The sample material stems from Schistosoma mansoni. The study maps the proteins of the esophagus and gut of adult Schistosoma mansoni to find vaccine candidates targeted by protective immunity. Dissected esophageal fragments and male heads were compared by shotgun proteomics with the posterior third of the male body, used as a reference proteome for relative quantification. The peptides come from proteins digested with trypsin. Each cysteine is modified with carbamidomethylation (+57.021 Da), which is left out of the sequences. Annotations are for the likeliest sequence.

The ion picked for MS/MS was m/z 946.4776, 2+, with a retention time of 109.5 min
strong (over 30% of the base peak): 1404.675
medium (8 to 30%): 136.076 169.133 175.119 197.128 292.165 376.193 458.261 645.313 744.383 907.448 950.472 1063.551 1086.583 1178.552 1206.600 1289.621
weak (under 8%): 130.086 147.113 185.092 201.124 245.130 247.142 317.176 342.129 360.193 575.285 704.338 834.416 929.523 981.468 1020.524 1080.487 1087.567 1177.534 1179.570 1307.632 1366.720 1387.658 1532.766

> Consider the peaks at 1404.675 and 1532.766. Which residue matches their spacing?
The peaks are 128.091 apart, matching lysine (K) with residue mass 128.095.

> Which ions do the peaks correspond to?
175.12: y1 +R, 376.19: y3 +SN, 704.34: y6 +NVD, 950.47: y8 +FV, 1063.55: y9 +L, 1307.63: y11 +ED, 1404.68: y12 +P, 1532.77: y13 +K, 197.13: b2 +PV, 360.19: b3 +Y, 1289.62: y11-H2O, 645.31: y11-H2O++, 1387.66: y12-NH3, 169.13: a2, 247.14: FV internal, 292.17: YK internal, 342.13: PED internal, 136.08: Imm-Y

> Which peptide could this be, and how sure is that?
- PVYKPEDLFVNVDSNR (very high)